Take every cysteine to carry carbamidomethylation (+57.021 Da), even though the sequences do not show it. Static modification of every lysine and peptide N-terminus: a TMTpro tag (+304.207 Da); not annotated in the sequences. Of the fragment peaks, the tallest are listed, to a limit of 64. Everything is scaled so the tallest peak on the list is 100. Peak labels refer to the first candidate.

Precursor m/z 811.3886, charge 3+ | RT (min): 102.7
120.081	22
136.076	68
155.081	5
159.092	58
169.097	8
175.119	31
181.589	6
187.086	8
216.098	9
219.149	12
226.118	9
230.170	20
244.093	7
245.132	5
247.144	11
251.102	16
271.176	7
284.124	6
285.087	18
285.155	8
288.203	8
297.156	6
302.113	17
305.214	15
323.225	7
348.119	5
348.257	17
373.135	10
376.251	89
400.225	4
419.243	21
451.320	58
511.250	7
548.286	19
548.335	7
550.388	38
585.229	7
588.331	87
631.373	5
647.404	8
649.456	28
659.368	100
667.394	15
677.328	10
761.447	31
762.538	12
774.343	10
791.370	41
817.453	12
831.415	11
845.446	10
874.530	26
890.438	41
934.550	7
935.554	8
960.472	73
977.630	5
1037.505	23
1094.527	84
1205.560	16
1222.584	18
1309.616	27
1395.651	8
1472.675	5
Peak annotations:
m/z 120.081: imm F
m/z 136.076: imm Y
m/z 159.092: imm W
m/z 175.119: y1
m/z 216.098: internal SQ
m/z 219.149: internal FV-CO
m/z 244.093: internal NE
m/z 245.132: internal MI
m/z 247.144: internal FV
m/z 251.102: internal YS
m/z 271.176: y2-NH3
m/z 284.124: internal PDA
m/z 288.203: y2
m/z 302.113: internal WD
m/z 305.214: intact tag
m/z 348.257: a1
m/z 373.135: internal NEE
m/z 376.251: b1
m/z 419.243: y3
m/z 548.286: y4
m/z 585.229: internal PDAWD
m/z 588.331: b3
m/z 631.373: a4
m/z 659.368: b4
m/z 677.328: y5
m/z 774.343: y6-NH3
m/z 791.370: y6
m/z 817.453: a5
m/z 845.446: b5
m/z 890.438: y7
m/z 960.472: b6
m/z 1037.505: y8
m/z 1094.527: y9
m/z 1205.560: y10-NH3
m/z 1222.584: y10
m/z 1309.616: y11
m/z 1395.651: b10
m/z 1472.675: y12
Peptide call: APDAWDYSQGFVNEEMIR
Confidence: very high
Not ruled out: none found
Modifications: only the fixed ones; Calculated monoisotopic mass: 2431.1439 Da; Cleavages seen: 16 of 17; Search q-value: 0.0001; Protein match: NADH-cytochrome b5 reductase 3 (Cyb5r3, Q9DCN2); Location: 242-259; Species: Mus musculus; Precursor neutral mass: 2431.144 Da

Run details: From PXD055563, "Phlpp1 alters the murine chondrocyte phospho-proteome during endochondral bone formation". Sample species: Mus musculus. Sample conditions: material: chondrocytes; extract: total protein (unenriched); fraction: 07. Digest: trypsin. The mass spectrometer was Orbitrap Fusion Lumos.